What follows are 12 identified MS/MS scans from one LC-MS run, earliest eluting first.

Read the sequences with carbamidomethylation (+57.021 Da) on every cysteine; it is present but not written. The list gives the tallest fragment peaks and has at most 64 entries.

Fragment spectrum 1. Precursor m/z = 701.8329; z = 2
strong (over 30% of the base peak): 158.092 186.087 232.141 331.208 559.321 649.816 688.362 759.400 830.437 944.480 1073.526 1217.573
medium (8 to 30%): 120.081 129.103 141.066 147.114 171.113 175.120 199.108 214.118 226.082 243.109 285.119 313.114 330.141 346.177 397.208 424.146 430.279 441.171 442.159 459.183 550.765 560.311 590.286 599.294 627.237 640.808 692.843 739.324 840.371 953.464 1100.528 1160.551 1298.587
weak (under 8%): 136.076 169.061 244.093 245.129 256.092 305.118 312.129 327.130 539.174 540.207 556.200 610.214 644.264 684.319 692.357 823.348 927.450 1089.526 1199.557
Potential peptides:
* NAGSENAAEEVVGR (confident)
Bond coverage: 12 of 13 | Order taken from the database: N1-A2
Explained peaks: b2 = 186.087, y7 = 759.400, a2 = 158.092, y12 = 1217.573, y9 = 944.480, y8 = 830.437, y2 = 232.141, y6 = 688.362, y3 = 331.208, y10 = 1073.526, y5 = 559.321, y11 = 1160.551, y4 = 430.279, b3 = 243.109, b7-NH3 = 627.237, b4 = 330.141, b3-NH3 = 226.082, y1 = 175.120, b5-H2O = 441.171, b5 = 459.183, b5-NH3 = 442.159, b4-NH3 = 313.114, b7 = 644.264, b4-H2O = 312.129, b2-NH3 = 169.061, b6-NH3 = 556.200, internal EN = 244.093, y12-H2O = 1199.557, y9-NH3 = 927.450

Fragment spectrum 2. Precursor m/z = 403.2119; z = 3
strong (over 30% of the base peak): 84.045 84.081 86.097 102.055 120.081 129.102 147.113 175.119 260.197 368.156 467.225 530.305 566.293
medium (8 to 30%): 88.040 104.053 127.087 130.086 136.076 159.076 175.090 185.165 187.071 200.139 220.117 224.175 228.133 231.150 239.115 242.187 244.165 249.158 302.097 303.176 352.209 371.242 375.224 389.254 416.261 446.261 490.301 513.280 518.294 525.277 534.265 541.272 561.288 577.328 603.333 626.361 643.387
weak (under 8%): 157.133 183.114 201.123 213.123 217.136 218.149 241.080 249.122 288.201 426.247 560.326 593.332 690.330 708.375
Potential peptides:
* KIFEEDADLK (confident)
Bond coverage: 8 of 9 | Order taken from the database: K1-I2
Explained peaks: immonium L/I = 86.097, y1-H2O = 129.102, y2 = 260.197, immonium E = 102.055, immonium K-NH3 = 84.081, y1 = 147.113, immonium F = 120.081, immonium E-H2O = 84.045, y5 = 561.288, y4 = 446.261, y1-NH3 = 130.086, y3 = 375.224, b3 = 389.254, b2 = 242.187, b4 = 518.294, immonium D = 88.040, internal DAD = 302.097, a4 = 490.301, b3-H2O = 371.242, b2-H2O = 224.175, y6 = 690.330
Likely co-fragmented peptide: THEVVLNLQR [z=3] - y1 = 175.119, b2 = 239.115, y2 = 303.176, b3 = 368.156, y3 = 416.261, b4 = 467.225, y4 = 530.305, b5 = 566.293, y5 = 643.387

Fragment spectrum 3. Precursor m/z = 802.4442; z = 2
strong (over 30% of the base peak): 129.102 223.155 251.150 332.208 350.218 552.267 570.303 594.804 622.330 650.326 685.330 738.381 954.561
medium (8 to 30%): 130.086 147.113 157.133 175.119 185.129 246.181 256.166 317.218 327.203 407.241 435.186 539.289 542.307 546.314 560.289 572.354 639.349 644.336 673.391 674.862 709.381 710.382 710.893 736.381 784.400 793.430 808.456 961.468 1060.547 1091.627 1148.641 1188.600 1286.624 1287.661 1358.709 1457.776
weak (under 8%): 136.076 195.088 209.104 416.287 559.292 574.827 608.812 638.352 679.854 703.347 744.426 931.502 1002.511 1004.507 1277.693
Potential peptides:
* ALAAEGHPLAEQVAVK (confident)
Bond coverage: 13 of 15 | Order taken from the database: A1-L2, P8-L9
Explained peaks: y9 = 954.561, b7 = 650.326, a7 = 622.330, y1-H2O = 129.102, b12++ = 594.804, y2 = 246.181, y1 = 147.113, y14++ = 710.382, b3 = 256.166, y3 = 317.218, b12 = 1188.600, b2 = 185.129, y11 = 1148.641, b14 = 1358.709, b13 = 1287.661, a2 = 157.133, b13++ = 644.336, y13++ = 674.862, y1-NH3 = 130.086, y10++ = 546.314, b11 = 1060.547, b15 = 1457.776, b4 = 327.203, y12++ = 639.349, y6 = 673.391, y10 = 1091.627, p-H2O++ = 793.430, y12 = 1277.693, internal GH = 195.088, y4 = 416.287, y7 = 744.426, b10 = 931.502, y11++ = 574.827, b14++ = 679.854, internal PLAEQV = 638.352

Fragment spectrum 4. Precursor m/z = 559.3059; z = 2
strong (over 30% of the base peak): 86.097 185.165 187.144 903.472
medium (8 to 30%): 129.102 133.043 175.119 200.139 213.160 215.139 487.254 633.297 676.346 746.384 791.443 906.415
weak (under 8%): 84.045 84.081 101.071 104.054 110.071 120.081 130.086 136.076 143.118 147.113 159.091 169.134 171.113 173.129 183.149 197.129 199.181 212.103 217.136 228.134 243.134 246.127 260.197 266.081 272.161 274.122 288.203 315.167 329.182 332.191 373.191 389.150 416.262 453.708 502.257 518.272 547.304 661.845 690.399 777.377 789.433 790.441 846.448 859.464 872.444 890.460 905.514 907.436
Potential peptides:
* TLGGLEMQIR (confident)
Bond coverage: 8 of 9 | Order taken from the database: T1-L2
Explained peaks: a2 = 187.144, y8 = 903.472, immonium L/I = 86.097, b2 = 215.139, y5 = 676.346, y1 = 175.119, y4 = 547.304, y7 = 846.448, internal LGG = 228.134, immonium Q = 101.071, internal LG-CO = 143.118, internal EMQ = 389.150, b3 = 272.161, internal LG = 171.113, y6 = 789.433, b2-H2O = 197.129, b4 = 329.182, internal LE = 243.134, y3 = 416.262, immonium E-H2O = 84.045, y2 = 288.203, immonium M = 104.054
Likely co-fragmented peptide: VICIDWNAK [z=2] - y1 = 147.113, b2 = 213.160, y3 = 332.191, b3 = 373.191, y4 = 518.272, y5 = 633.297, y6 = 746.384, y7 = 906.415

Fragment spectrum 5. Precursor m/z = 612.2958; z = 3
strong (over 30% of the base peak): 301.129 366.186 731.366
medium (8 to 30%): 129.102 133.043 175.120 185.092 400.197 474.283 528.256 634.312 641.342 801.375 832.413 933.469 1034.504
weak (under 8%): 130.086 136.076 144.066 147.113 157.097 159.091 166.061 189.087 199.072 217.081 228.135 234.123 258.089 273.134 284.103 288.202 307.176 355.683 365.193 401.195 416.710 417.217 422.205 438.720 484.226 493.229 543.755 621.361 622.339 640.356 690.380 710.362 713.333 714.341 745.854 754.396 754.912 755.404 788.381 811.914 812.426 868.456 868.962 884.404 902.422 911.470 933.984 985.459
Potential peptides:
* YHVQICTTTPCWLR (confident)
Bond coverage: 12 of 13 | Order taken from the database: Y1-H2
Explained peaks: y5 = 731.366, y5++ = 366.186, b2 = 301.129, b5 = 641.342, b4 = 528.256, y6 = 832.413, y7 = 933.469, immonium C(cam) = 133.043, y4 = 634.312, b3 = 400.197, y1 = 175.120, y8 = 1034.504, b6 = 801.375, y3 = 474.283, b9-H2O++ = 543.755, y5-NH3 = 714.341, b8-H2O++ = 493.229, internal VQ = 228.135, a2 = 273.134, immonium W = 159.091, y6++ = 416.710, immonium Y = 136.076, internal HVQ = 365.193, b8-H2O = 985.459, internal PC = 258.089, b7-H2O = 884.404, y2 = 288.202, b7 = 902.422

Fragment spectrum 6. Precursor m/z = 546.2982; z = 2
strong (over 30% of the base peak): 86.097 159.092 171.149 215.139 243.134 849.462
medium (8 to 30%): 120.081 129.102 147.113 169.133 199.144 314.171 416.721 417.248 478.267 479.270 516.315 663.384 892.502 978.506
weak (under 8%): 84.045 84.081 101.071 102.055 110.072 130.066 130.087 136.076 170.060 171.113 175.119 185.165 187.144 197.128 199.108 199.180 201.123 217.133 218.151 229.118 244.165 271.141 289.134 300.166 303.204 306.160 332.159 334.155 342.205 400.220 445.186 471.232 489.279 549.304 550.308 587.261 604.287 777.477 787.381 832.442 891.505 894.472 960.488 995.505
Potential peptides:
* IEWFVNGVK (confident)
Bond coverage: 7 of 8 | Order taken from the database: G7-V8
Explained peaks: immonium L/I = 86.097, a2 = 215.139, y7 = 849.462, b2 = 243.134, immonium W = 159.092, y6 = 663.384, y5 = 516.315, y4 = 417.248, y7-NH3++ = 416.721, y8 = 978.506, y1-H2O = 129.102, immonium F = 120.081, y1 = 147.113, immonium K-NH3 = 84.081, immonium E = 102.055, y3 = 303.204, internal WF-CO = 306.160, internal WF = 334.155, internal VNG = 271.141, y1-NH3 = 130.087, y7-NH3 = 832.442, immonium E-H2O = 84.045, y4-NH3 = 400.220, y8-H2O = 960.488

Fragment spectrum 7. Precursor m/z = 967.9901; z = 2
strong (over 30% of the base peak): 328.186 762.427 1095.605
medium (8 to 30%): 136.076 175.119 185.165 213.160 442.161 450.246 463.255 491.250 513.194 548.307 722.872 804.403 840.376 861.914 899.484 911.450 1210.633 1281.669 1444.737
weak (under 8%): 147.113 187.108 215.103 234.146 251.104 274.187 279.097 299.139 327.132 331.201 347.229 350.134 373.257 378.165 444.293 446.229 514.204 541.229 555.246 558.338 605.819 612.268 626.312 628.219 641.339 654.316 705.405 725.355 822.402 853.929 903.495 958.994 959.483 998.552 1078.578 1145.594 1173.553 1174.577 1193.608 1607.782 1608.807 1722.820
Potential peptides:
* IVDYYADPVHGFNAVVR (confident)
Bond coverage: 16 of 16 | Order taken from the database: none
Explained peaks: y10 = 1095.605, b3 = 328.186, y7 = 762.427, y12 = 1281.669, y8 = 899.484, y10++ = 548.307, y11 = 1210.633, y14++ = 804.403, y15++ = 861.914, a4 = 463.255, y13 = 1444.737, y1 = 175.119, a2 = 185.165, b4 = 491.250, y8++ = 450.246, y13++ = 722.872, internal DYY = 442.161, b2 = 213.160, b7 = 840.376, immonium Y = 136.076, y16++ = 911.450, y12++ = 641.339, p-NH3++ = 959.483, y11++ = 605.819, internal YAD = 350.134, p-H2O++ = 958.994, b5 = 654.316, internal DY = 279.097, y15 = 1722.820, internal VDY = 378.165, internal DY-CO = 251.104, b10 = 1173.553, y6 = 705.405, internal YY = 327.132, y5 = 558.338, internal VDYY = 541.229, b6 = 725.355, y9 = 998.552, internal YY-CO = 299.139, y2 = 274.187, y10-NH3 = 1078.578, y4 = 444.293, internal VD = 215.103, y3 = 373.257, b15-H2O++ = 822.402, y11-NH3 = 1193.608, internal VD-CO = 187.108

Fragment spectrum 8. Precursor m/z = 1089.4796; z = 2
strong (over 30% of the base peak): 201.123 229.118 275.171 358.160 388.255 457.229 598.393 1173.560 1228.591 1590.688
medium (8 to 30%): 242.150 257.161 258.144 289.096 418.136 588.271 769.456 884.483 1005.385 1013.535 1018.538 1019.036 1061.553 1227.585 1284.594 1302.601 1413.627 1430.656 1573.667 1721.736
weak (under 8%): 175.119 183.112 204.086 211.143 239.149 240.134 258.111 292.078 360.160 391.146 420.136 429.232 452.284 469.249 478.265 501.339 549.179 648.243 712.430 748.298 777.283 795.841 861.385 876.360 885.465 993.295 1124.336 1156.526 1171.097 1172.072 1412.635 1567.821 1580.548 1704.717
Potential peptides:
* DIEVMCQECEDGNPIIQK (confident)
Bond coverage: 15 of 17 | Order taken from the database: D1-I2, Q17-K18
Explained peaks: b3 = 358.160, y5 = 598.393, b4 = 457.229, y3 = 388.255, b2 = 229.118, a2 = 201.123, y2 = 275.171, y13 = 1590.688, y10 = 1173.560, y11 = 1302.601, y2-NH3 = 258.144, y14 = 1721.736, y7 = 769.456, y2-H2O = 257.161, y8 = 884.483, y12 = 1430.656, b5 = 588.271, y12-NH3 = 1413.627, y9 = 1013.535, internal IQ = 242.150, internal CQ = 289.096, internal CQE = 418.136, y13-NH3 = 1573.667, y11-H2O = 1284.594, internal MCQ = 420.136, internal MCQE = 549.179, b6 = 748.298, y6 = 712.430, a4 = 429.232, internal MC = 292.078, y13++ = 795.841, internal PIIQ = 452.284, y14-NH3 = 1704.717, internal EVM = 360.160, internal VMC = 391.146, internal PI = 211.143, b7 = 876.360, y4 = 501.339, y10-NH3 = 1156.526, internal QE = 258.111, y12-H2O = 1412.635

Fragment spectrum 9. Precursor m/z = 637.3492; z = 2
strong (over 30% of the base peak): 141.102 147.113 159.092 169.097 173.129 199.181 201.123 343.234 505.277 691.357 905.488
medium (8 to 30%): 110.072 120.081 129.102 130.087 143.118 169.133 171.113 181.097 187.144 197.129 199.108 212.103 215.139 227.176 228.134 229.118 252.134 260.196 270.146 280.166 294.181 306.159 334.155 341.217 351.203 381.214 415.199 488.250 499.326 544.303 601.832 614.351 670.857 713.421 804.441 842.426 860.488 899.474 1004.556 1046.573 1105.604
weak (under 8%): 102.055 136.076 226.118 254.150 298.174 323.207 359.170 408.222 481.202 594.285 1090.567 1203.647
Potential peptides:
* APTVTLWPNFK (confident)
Bond coverage: 10 of 10 | Order taken from the database: none
Explained peaks: y4 = 505.277, immonium W = 159.092, y7 = 905.488, internal TV = 201.123, a2 = 141.102, y5 = 691.357, b2 = 169.097, internal TV-CO = 173.129, y1 = 147.113, b3 = 270.146, y9 = 1105.604, immonium F = 120.081, y1-H2O = 129.102, b3-H2O = 252.134, y8 = 1004.556, internal TL = 215.139, y6 = 804.441, internal TL-CO = 187.144, internal PT = 199.108, internal PT-H2O = 181.097, internal TL-H2O = 197.129, internal PTV-H2O = 280.166, y1-NH3 = 130.087, y10++ = 601.832, internal PT-CO = 171.113, y2 = 294.181, y9-H2O++ = 544.303, b4-H2O = 351.203, y4-NH3 = 488.250, internal PN = 212.103, y3 = 408.222, internal PTV = 298.174, internal PNF = 359.170

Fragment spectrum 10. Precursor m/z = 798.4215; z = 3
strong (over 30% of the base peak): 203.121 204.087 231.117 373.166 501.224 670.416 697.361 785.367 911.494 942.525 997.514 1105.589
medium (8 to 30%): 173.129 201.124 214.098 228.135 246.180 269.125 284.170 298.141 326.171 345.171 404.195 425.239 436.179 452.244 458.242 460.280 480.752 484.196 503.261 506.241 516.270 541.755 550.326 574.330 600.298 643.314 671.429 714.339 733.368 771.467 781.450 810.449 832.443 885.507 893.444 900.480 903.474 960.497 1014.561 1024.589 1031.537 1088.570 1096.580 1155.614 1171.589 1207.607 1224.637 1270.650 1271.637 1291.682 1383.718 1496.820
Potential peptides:
* MVVGAFGAVAGAASVYGNTPIDVVK (confident)
Bond coverage: 16 of 24 | Order taken from the database: M1-V2, V3-A5, F6-A8, S14-V15, P20-I21, V24-K25
Explained peaks: y10 = 1105.589, y9 = 942.525, y6 = 670.416, a2 = 203.121, b2 = 231.117, y3++ = 173.129, b8 = 733.368, b11 = 960.497, b15-H2O = 1270.650, b9 = 832.443, y8 = 885.507, b12 = 1031.537, internal VGA = 228.135, b5 = 458.242, y7 = 771.467, y2 = 246.180, b14-H2O = 1171.589, internal PID = 326.171, b10 = 903.474, y4 = 460.280, y10-NH3 = 1088.570, internal YGNT = 436.179, internal PIDV = 425.239, y12 = 1291.682
Likely co-fragmented peptide: WWQVPYYWAGIK [z=2] - b2 = 373.166, b3 = 501.224, y8 = 997.514, y9 = 1096.580, y10 = 1224.637

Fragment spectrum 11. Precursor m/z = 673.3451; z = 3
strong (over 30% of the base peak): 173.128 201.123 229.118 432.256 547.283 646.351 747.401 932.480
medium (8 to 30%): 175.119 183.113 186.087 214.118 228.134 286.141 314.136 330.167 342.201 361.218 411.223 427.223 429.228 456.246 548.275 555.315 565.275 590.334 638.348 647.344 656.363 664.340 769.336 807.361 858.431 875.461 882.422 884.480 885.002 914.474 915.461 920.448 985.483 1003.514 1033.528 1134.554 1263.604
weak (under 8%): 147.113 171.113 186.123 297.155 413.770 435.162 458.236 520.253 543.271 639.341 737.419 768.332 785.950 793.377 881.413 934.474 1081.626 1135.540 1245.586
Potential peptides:
* DLLNVTVEMAGQTVDASVR (confident)
Bond coverage: 16 of 18 | Order taken from the database: D1-L2, S17-V18
Explained peaks: a2 = 201.123, b2 = 229.118, y5 = 547.283, y7 = 747.401, y6 = 646.351, y9 = 932.480, y4 = 432.256, b4 = 456.246, y1 = 175.119, y10 = 1003.514, internal LN = 228.134, b8 = 884.480, b5 = 555.315, b3 = 342.201, y8 = 875.461, y9-NH3 = 915.461, y9-H2O = 914.474, internal TVE = 330.167, y8-H2O++ = 429.228, y3 = 361.218, internal GQ = 186.087, y12 = 1263.604, y11 = 1134.554, internal VDA = 286.141, b6 = 656.363, internal NV = 214.118, y8-NH3 = 858.431, b6-H2O = 638.348, internal NV-CO = 186.123, b7-H2O = 737.419, b6-NH3 = 639.341, y9-NH3++ = 458.236, y12-H2O = 1245.586

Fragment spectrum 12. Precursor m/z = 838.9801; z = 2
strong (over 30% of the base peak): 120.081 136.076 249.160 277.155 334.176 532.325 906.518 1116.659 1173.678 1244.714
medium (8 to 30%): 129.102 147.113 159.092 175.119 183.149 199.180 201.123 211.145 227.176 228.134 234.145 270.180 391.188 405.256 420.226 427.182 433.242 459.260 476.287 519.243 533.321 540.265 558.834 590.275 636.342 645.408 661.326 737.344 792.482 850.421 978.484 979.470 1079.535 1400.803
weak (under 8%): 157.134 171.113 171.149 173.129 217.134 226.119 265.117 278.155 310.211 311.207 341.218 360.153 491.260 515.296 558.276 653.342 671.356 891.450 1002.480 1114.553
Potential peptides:
* YLGVAGPINFLPFLR (confident)
Bond coverage: 10 of 14 | Order taken from the database: Y1-L2, P7-I8, P12-L14
Explained peaks: y11 = 1244.714, y10 = 1173.678, b3 = 334.176, y4 = 532.325, y9 = 1116.659, a2 = 249.160, immonium Y = 136.076, b2 = 277.155, immonium F = 120.081, y7 = 906.518, y13 = 1400.803, internal PI-CO = 183.149, y1 = 175.119, y5 = 645.408, internal PI = 211.145, y6 = 792.482, y9++ = 558.834, internal IN = 228.134, b4 = 433.242, internal LGV = 270.180, internal LGVA = 341.218, internal LG = 171.113, y4-NH3 = 515.296, internal AGP = 226.119

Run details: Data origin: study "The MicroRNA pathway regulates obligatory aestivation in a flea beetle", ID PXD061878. Derived from Psylliodes chrysocephalus. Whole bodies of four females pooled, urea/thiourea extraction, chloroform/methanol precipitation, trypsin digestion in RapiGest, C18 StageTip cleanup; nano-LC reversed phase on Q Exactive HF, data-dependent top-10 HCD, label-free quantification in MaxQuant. Recorded for this sample: material: whole body, adult females (pool of 4). Digestion enzyme: trypsin. Note that fragmentation was by HCD.